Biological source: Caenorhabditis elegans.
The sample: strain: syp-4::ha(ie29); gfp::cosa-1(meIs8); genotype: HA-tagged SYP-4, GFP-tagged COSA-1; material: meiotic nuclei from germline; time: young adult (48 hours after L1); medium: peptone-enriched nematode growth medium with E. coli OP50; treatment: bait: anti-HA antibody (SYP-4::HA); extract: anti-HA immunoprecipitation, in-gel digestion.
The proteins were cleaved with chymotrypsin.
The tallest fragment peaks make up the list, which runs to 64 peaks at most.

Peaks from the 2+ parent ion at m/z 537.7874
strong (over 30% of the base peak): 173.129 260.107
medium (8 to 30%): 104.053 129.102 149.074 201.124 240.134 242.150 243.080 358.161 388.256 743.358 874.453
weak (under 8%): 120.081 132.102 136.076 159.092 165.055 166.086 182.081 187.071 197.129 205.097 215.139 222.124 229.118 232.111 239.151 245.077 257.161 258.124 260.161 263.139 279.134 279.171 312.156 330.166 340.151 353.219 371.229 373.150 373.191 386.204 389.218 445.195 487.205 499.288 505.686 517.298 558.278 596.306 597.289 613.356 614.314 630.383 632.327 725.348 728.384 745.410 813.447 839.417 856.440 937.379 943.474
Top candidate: SLEDLEKQL [confident, 99%]
PTMs: none
Molecular formula: C46H79N11O18
Calculated monoisotopic mass: 1073.5605 Da
Share of listed intensity explained: 52%
From protein: Translational repressor ifet-1 (ifet-1, Q20898)
Organism: Caenorhabditis elegans
Specificity: one end was not made by the enzyme
Order not shown by the fragments: S1-L2
Marked peaks: {"132.102": "y1", "173.129": "a2", "201.124": "b2", "229.118": "internal DL", "242.150": "y2-18", "245.077": "internal ED", "257.161": "internal KQ", "260.161": "y2", "312.156": "b3-18", "330.166": "b3", "340.151": "internal LED-18", "358.161": "internal LED", "371.229": "y3-17", "386.204": "internal EKQ", "388.256": "y3", "445.195": "b4", "487.205": "internal EDLE", "499.288": "y4-18", "517.298": "y4", "558.278": "b5", "613.356": "y5-17", "630.383": "y5", "728.384": "y6-17", "745.410": "y6", "856.440": "y7-18", "874.453": "y7", "943.474": "b8"}